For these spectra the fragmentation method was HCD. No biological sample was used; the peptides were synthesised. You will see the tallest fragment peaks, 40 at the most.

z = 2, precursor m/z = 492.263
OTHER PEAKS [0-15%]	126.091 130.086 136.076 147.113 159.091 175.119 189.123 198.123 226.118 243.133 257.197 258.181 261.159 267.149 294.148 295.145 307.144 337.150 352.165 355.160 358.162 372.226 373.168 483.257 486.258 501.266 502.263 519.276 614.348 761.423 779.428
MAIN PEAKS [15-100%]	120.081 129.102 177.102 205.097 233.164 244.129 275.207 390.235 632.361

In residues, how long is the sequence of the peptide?
Residues: 8.

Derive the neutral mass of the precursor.
982.511 Da, calculated as (m/z − 1.00728) × 2.

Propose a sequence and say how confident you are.
GFFLEDKK (very strong)

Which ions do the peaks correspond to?
imm F: 120.081
y(1)-H2O: 129.102
y(1)-NH3: 130.086
y(1): 147.113
a(2): 177.102
b(2): 205.097
internal FL-CO: 233.164
internal LE: 243.133
internal DK: 244.129
y(2)-H2O: 257.197
y(2)-NH3: 258.181
internal FL: 261.159
internal FF-CO: 267.149
y(2): 275.207
internal FF: 295.145
b(3): 352.165
internal EDK-H2O: 355.160
internal LED: 358.162
y(3)-H2O: 372.226
internal EDK: 373.168
y(3): 390.235
p-H2O^2+: 483.257
internal LEDK: 486.258
y(4)-H2O: 501.266
y(4): 519.276
y(5)-H2O: 614.348
y(5): 632.361
y(6)-H2O: 761.423
y(6): 779.428

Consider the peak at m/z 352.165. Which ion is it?
m/z 352.165 corresponds to b(3), i.e. the first 3 residues (GFF), charge 1+.